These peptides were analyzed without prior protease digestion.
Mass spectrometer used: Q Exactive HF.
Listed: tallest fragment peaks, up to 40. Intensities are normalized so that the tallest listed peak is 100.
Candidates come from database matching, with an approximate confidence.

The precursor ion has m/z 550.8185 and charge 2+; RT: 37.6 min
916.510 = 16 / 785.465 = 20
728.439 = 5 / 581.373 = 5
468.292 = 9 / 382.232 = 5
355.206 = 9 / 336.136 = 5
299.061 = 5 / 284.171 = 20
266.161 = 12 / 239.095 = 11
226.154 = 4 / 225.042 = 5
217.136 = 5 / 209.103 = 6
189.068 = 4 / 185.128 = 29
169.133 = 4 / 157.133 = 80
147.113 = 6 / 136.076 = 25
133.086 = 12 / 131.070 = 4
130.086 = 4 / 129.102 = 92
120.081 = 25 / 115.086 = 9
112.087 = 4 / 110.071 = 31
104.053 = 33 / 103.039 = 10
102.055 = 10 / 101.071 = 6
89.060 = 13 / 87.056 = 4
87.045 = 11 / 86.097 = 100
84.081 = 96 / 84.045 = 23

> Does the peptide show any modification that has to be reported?
None.

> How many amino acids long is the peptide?
The peptide has 10 residues.

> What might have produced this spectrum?
1. AIMGFILAHK	almost certain

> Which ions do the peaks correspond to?
84.081,Imm-K-NH3
86.097,Imm-L/I
104.053,Imm-M
110.071,Imm-H
120.081,Imm-F
129.102,y1-H2O
130.086,y1-NH3
147.113,y1
157.133,a2
185.128,b2
189.068,int MG
209.103,int AH
266.161,y2-H2O
284.171,y2
336.136,int MGF
355.206,y3
468.292,y4
581.373,y5
728.439,y6
785.465,y7
916.510,y8

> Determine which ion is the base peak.
m/z 86.097 is Imm-L/I: the immonium ion of leucine or isoleucine.

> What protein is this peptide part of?
Amine oxidase [flavin-containing] B (MAOB, P27338), residues 339 to 348.

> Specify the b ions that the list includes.
b2.

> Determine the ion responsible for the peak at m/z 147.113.
The signal at m/z 147.113 corresponds to y1, namely the last residue (K), charge 1+.